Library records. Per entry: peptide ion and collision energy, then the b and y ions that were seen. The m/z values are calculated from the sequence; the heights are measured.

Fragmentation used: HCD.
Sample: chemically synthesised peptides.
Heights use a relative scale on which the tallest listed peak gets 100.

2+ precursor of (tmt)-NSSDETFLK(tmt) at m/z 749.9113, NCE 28
{"mz": 344.2131, "i": 40} = b1
{"mz": 376.2757, "i": 77} = y1
{"mz": 431.2452, "i": 22} = b2
{"mz": 489.3598, "i": 30} = y2
{"mz": 518.2772, "i": 12} = b3
{"mz": 633.3041, "i": 100} = b4
{"mz": 636.4282, "i": 19} = y3
{"mz": 737.4759, "i": 35} = y4
{"mz": 762.3467, "i": 33} = b5
{"mz": 863.3944, "i": 18} = b6
{"mz": 866.5185, "i": 71} = y5
{"mz": 981.5454, "i": 10} = y6
{"mz": 1010.4628, "i": 22} = b7
{"mz": 1068.5775, "i": 15} = y7
{"mz": 1123.5469, "i": 28} = b8
{"mz": 1155.6095, "i": 18} = y8

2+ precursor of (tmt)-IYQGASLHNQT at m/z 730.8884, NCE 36
{"mz": 343.2543, "i": 20} = b1
{"mz": 499.2259, "i": 8} = y4
{"mz": 506.3176, "i": 14} = b2
{"mz": 550.3085, "i": 17} = b8 2+
{"mz": 607.3300, "i": 23} = b9 2+
{"mz": 634.3762, "i": 18} = b3
{"mz": 691.3976, "i": 23} = b4
{"mz": 762.4348, "i": 38} = b5
{"mz": 849.4668, "i": 100} = b6
{"mz": 962.5508, "i": 61} = b7
{"mz": 1099.6097, "i": 5} = b8

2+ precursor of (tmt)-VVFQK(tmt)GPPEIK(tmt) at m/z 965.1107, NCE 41
{"mz": 329.2386, "i": 100} = b1
{"mz": 376.2757, "i": 71} = y1
{"mz": 428.3070, "i": 72} = b2
{"mz": 489.3598, "i": 38} = y2
{"mz": 530.8496, "i": 5} = b5 2+
{"mz": 559.3604, "i": 12} = b6 2+
{"mz": 575.3754, "i": 44} = b3
{"mz": 607.8867, "i": 2} = b7 2+
{"mz": 613.8973, "i": 6} = y7 2+
{"mz": 618.4024, "i": 6} = y3
{"mz": 677.9266, "i": 4} = y8 2+
{"mz": 703.4340, "i": 38} = b4
{"mz": 715.4551, "i": 31} = y4
{"mz": 720.9344, "i": 10} = b9 2+
{"mz": 751.4608, "i": 8} = y9 2+
{"mz": 777.4764, "i": 2} = b10 2+
{"mz": 800.9950, "i": 7} = y10 2+
{"mz": 812.5079, "i": 76} = y5
{"mz": 869.5294, "i": 66} = y6
{"mz": 1060.6919, "i": 30} = b5
{"mz": 1117.7134, "i": 32} = b6
{"mz": 1214.7661, "i": 3} = b7
{"mz": 1226.7872, "i": 15} = y7
{"mz": 1354.8458, "i": 3} = y8
{"mz": 1440.8615, "i": 7} = b9
{"mz": 1501.9143, "i": 6} = y9
{"mz": 1553.9456, "i": 3} = b10
{"mz": 1600.9827, "i": 3} = y10

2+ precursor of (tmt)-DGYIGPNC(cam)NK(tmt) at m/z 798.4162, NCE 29
{"mz": 345.1971, "i": 51} = b1
{"mz": 376.2757, "i": 18} = y1
{"mz": 402.2186, "i": 9} = b2
{"mz": 459.7369, "i": 2} = y6 2+
{"mz": 490.3187, "i": 8} = y2
{"mz": 516.2789, "i": 2} = y7 2+
{"mz": 565.2819, "i": 57} = b3
{"mz": 678.3660, "i": 85} = b4
{"mz": 735.3875, "i": 34} = b5
{"mz": 764.3922, "i": 2} = y4
{"mz": 861.4450, "i": 39} = y5
{"mz": 918.4665, "i": 100} = y6
{"mz": 946.4832, "i": 8} = b7
{"mz": 1031.5505, "i": 33} = y7
{"mz": 1106.5138, "i": 2} = b8
{"mz": 1194.6139, "i": 6} = y8
{"mz": 1220.5568, "i": 10} = b9
{"mz": 1251.6354, "i": 38} = y9

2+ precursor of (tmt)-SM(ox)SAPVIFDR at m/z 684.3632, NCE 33
{"mz": 175.1190, "i": 100} = y1
{"mz": 290.1459, "i": 4} = y2
{"mz": 317.2022, "i": 15} = b1
{"mz": 437.2143, "i": 4} = y3
{"mz": 464.2376, "i": 3} = b2
{"mz": 550.2984, "i": 14} = y4
{"mz": 551.2697, "i": 4} = b3
{"mz": 622.3068, "i": 16} = b4
{"mz": 746.4196, "i": 11} = y6
{"mz": 817.4567, "i": 9} = y7
{"mz": 818.4280, "i": 12} = b6
{"mz": 904.4887, "i": 8} = y8
{"mz": 931.5120, "i": 6} = b7
{"mz": 1051.5240, "i": 1} = y9
{"mz": 1193.6074, "i": 6} = b9

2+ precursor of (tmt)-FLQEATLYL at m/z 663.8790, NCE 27
{"mz": 132.1019, "i": 3} = y1
{"mz": 295.1652, "i": 96} = y2
{"mz": 408.2493, "i": 4} = y3
{"mz": 490.3227, "i": 4} = b2
{"mz": 618.3813, "i": 11} = b3
{"mz": 747.4238, "i": 18} = b4
{"mz": 818.4610, "i": 26} = b5
{"mz": 919.5087, "i": 67} = b6
{"mz": 1032.5928, "i": 100} = b7
{"mz": 1195.6560, "i": 6} = b8

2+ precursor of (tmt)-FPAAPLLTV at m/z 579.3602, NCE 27
{"mz": 118.0863, "i": 3} = y1
{"mz": 219.1339, "i": 67} = y2
{"mz": 332.2180, "i": 5} = y3
{"mz": 377.2386, "i": 7} = b1
{"mz": 542.3548, "i": 12} = y5
{"mz": 545.3285, "i": 6} = b3
{"mz": 616.3656, "i": 95} = b4
{"mz": 826.5024, "i": 100} = b6
{"mz": 939.5865, "i": 61} = b7

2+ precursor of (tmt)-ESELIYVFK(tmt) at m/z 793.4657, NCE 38
{"mz": 359.2128, "i": 39} = b1
{"mz": 376.2757, "i": 63} = y1
{"mz": 446.2448, "i": 19} = b2
{"mz": 523.3442, "i": 67} = y2
{"mz": 575.2874, "i": 84} = b3
{"mz": 622.4125, "i": 36} = y3
{"mz": 688.3715, "i": 100} = b4
{"mz": 785.4759, "i": 60} = y4
{"mz": 801.4556, "i": 79} = b5
{"mz": 898.5599, "i": 23} = y5
{"mz": 964.5189, "i": 55} = b6
{"mz": 1011.6440, "i": 10} = y6
{"mz": 1063.5873, "i": 27} = b7
{"mz": 1140.6866, "i": 4} = y7
{"mz": 1210.6558, "i": 10} = b8
{"mz": 1227.7186, "i": 11} = y8